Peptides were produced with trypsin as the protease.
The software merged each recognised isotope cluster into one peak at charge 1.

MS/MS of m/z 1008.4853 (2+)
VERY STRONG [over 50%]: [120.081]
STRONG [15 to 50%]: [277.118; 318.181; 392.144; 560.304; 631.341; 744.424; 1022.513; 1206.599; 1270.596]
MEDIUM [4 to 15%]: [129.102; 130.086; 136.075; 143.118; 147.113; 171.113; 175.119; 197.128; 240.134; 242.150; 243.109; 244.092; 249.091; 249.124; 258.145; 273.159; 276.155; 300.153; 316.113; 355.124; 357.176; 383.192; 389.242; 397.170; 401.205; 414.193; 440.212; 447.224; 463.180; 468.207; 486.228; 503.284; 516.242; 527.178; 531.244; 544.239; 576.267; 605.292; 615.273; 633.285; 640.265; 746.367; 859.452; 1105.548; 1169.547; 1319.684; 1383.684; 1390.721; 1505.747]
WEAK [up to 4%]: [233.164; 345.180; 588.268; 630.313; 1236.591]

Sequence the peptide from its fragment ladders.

The precursor, m/z 1008.4853 with charge state 2+, has neutral mass 2014.956 Da.

The y series is read from the C-terminus and starts from water plus a proton (19.018):
y1 147.113: +128.095 = K
y2 276.155: +129.042 = E
y3 389.242: +113.087 = L/I
y4 503.284: +114.042 = N
y5 560.304: +57.020 = G
y6 631.341: +71.037 = A
y7 744.424: +113.083 = L/I
y8 859.452: +115.028 = D
y9 1022.513: +163.061 = Y
y10 1169.547: +147.034 = M(+15.99)
y11 1270.596: +101.049 = T
y12 1383.684: +113.088 = L/I
The gap from the last y ion to the whole peptide (MH+) is 632.28, which corresponds to a gap, not read here

Here is the b series, read from the N-terminus and starting from a proton (1.007):
b2 171.113: +170.106 = tentatively A + V, or G + L/I, order unknown
b3 318.181: +147.068 = F
b4 447.224: +129.043 = E
b? 633.285: +186.061 = tentatively W, or A + D, or E + G, order unknown
b? 746.367: +113.082 = L/I

Sequence with mass gaps: [gap 170.106]FE[gap 186.061]LTM(ox)YDLAGNLEK. Leu and Ile weigh the same, so both are written L.

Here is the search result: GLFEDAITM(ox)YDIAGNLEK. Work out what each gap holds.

GL weighs 170.106, for the gap of 170.106.
DA weighs 186.064, for the gap of 186.061.
Total: 2014.956 Da calculated, 2014.956 Da from the precursor.

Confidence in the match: 99%
Fragment ions:
147.113	y1
276.155	y2
389.242	y3
503.284	y4
560.304	y5
631.341	y6
744.424	y7
859.452	y8
1022.513	y9
1169.547	y10
1270.596	y11
1383.684	y12
171.113	b2
318.181	b3
447.224	b4
633.285	b6
746.367	b7
129.102	y1-H2O
130.086	y1-NH3
258.145	y2-H2O
1105.548	y10-CH4SO
576.267	y10-H2O++
1206.599	y11-CH4SO
1319.684	y12-CH4SO
1390.721	y13-CH4SO
1505.747	y14-CH4SO
544.239	b5-H2O
615.273	b6-H2O
143.118	a2
605.292	a6
242.150	int IAG
243.109	int AGN
249.091	int TM(ox)
249.124	int FE-CO
277.118	int FE
300.153	int DAI
316.113	int EDA
357.176	int NLE
392.144	int FED
401.205	int DAIT
463.180	int FEDA
527.178	int TM(ox)YD
120.081	immonium F
136.075	immonium Y